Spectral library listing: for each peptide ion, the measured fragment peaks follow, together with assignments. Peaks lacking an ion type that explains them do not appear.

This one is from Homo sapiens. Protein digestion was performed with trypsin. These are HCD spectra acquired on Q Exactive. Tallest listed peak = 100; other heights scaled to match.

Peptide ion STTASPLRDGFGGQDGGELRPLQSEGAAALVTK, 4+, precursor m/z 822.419
[230.1498, 25] <y2-H2O>
[242.1132, 13] <internal-TAS-H2O>
[248.1607, 75] <y2>
[256.1274, 14] <internal-ASP>
[260.1233, 10] <internal-TAS>
[272.1239, 74] <b3-H2O>
[343.1619, 41] <b4-H2O>
[347.2293, 28] <y3>
[361.1696, 11] <b4>
[430.1940, 10] <b5-H2O>
[460.3121, 18] <y4>
[482.2721, 16] <internal-PLRD>
[531.3497, 11] <y5>
[602.3867, 11] <y6>
[640.3362, 11] <b7-H2O>
[720.9088, 6] <y14²⁺>
[730.4435, 26] <y8>
[777.4594, 29] <y15²⁺>
[841.9691, 10] <y16²⁺>
[859.4857, 12] <y9>
[870.5022, 19] <y17²⁺>
[898.9952, 94] <y18²⁺>
[946.5226, 21] <y10>
[947.1652, 100] <y28³⁺>
[956.5129, 71] <y19²⁺>
[976.1775, 72] <y29³⁺>
[986.4954, 15] <b10>
[999.8501, 49] <y30³⁺>
[1020.5389, 6] <y20²⁺>
[1033.5400, 63] <y31³⁺>
[1077.5587, 25] <y22²⁺>
[1133.5542, 22] <b11>
[1179.6144, 25] <y24²⁺>
[1190.5911, 31] <b12>
[1247.6177, 29] <b13>
[1375.6698, 13] <b14>
Confidence: 0.99